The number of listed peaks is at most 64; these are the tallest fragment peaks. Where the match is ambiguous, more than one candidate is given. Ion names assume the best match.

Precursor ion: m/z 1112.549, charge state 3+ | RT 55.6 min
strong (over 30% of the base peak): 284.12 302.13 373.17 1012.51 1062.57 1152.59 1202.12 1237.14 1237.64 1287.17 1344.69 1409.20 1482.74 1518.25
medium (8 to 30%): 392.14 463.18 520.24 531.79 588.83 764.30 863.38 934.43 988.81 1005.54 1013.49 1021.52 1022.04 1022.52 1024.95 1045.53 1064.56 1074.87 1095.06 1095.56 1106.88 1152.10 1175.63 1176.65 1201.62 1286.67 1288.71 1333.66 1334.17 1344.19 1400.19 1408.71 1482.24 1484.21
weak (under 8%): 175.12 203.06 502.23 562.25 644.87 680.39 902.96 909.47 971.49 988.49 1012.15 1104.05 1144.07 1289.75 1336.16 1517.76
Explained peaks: 175.12 = y1; 203.06 = b2; 284.12 = b3-18; 302.13 = b3; 373.17 = b4; 392.14 = internal FED; 463.18 = internal AFED; 502.23 = b5-18; 520.24 = b5; 531.79 = y9^2+; 644.87 = y11^2+; 680.39 = y12^2+; 764.30 = b7; 863.38 = b8; 934.43 = b9; 1005.54 = y8; 1012.51 = y17-18^2+; 1021.52 = y17^2+; 1045.53 = y9-17; 1062.57 = y9; 1095.06 = y18^2+; 1095.56 = y18^2+ iso1; 1106.88 = p-17^3+; 1152.10 = y19^2+; 1175.63 = y10; 1201.62 = y20^2+; 1202.12 = y20^2+ iso1; 1237.14 = y21^2+; 1237.64 = y21^2+ iso1; 1286.67 = y22^2+; 1288.71 = y11; 1344.19 = y23^2+; 1344.69 = y23^2+ iso1; 1400.19 = y24-17^2+; 1408.71 = y24^2+; 1482.24 = y25^2+; 1482.74 = y25^2+ iso1; 1517.76 = y26^2+
Call: DSVAFEDVAVNFTHEEWALLGPSQKNLYR 99%
Modified residues: none
Molecular formula: C151H223N39O47
Matched intensity: 68%

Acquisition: Conditions of this sample: run type: standard. Fragmentation type: HCD. The peptides are synthetic standards.